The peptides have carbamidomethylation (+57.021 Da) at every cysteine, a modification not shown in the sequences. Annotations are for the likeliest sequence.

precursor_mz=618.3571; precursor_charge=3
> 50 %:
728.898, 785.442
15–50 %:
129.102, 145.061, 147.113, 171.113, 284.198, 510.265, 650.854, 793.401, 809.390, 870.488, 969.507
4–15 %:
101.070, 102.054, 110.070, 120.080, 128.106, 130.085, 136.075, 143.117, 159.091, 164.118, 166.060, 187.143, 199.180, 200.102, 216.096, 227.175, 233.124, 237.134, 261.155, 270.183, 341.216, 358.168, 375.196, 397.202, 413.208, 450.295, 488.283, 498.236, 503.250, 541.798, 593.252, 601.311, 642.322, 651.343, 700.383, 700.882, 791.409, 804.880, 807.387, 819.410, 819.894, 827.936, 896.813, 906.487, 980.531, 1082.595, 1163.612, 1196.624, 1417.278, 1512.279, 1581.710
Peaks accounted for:
mz,ion
147.11,y1 +K
261.16,y2 +N
375.20,y3 +N
488.28,y4 +I
601.31,y10^2+
650.85,y11^2+ +V
700.38,y12^2+ +V
728.90,y13^2+ +G
785.44,y14^2+ +I
870.49,y16^2+ +GI
171.11,b2 +LG
284.20,b3 +I
129.10,y1-H2O
130.09,y1-NH3
358.17,y3-NH3
143.12,a2
199.18,int II-CO
216.10,int SQ
227.18,int II
270.18,int IGV
341.22,int GIIG
101.07,immonium Q
700.88,y12^2+ iso1
Suggested sequence: LGIIGVVNRSQLDINNK (99%)
Molecular formula: C80H141N25O25; Calculated monoisotopic mass: 1852.0530 Da; Share of listed intensity explained: 52%; Cleavages seen: 11 of 16; From protein: Dynamin-1-like protein (DNM1L, O00429); Organism: Homo sapiens; Residues the ladder does not order: N8-D13

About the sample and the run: The sample was prepared from Homo sapiens. enzyme=trypsin. Ion dissociation was performed by HCD.